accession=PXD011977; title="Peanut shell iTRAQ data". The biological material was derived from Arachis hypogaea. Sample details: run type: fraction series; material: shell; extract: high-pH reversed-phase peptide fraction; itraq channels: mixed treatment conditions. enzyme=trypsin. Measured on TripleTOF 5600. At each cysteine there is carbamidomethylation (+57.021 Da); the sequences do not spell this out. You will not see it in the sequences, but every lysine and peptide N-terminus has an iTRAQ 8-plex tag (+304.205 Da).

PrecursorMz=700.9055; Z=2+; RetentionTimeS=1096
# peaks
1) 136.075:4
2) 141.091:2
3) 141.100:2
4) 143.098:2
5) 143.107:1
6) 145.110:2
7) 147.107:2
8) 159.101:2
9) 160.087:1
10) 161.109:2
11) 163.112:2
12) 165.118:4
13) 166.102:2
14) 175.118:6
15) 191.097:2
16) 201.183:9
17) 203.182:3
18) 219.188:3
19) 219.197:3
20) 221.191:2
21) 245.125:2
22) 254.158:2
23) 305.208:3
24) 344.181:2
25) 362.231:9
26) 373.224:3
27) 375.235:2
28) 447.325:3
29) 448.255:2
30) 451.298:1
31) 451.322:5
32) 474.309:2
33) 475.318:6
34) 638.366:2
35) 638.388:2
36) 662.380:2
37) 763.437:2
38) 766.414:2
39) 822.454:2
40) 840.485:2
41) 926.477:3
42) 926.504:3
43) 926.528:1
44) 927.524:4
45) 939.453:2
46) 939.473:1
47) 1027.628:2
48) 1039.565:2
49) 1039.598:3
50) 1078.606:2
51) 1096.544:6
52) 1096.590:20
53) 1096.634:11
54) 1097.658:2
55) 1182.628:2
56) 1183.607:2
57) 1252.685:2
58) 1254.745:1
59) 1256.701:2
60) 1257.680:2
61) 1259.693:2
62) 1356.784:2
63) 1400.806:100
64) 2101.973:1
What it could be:
* GIYTTLSVSR (99%)
Modifications: only the fixed ones
Calculated monoisotopic mass: 1399.7978 Da
Precursor error: -1.0 ppm
Share of listed intensity explained: 51%
Bond coverage: 7 of 9
Precursor neutral mass: 1399.796 Da
Order taken from the database: S7-S9
Assignments:
m/z 136.075: immonium Y
m/z 175.118: y1
m/z 245.125: y2-NH3
m/z 362.231: b1
m/z 447.325: a2
m/z 448.255: y4
m/z 475.318: b2
m/z 638.388: b3
m/z 662.380: y6
m/z 763.437: y7
m/z 822.454: b5-H2O
m/z 840.485: b5
m/z 926.504: y8
m/z 1039.565: y9
m/z 1400.806: prec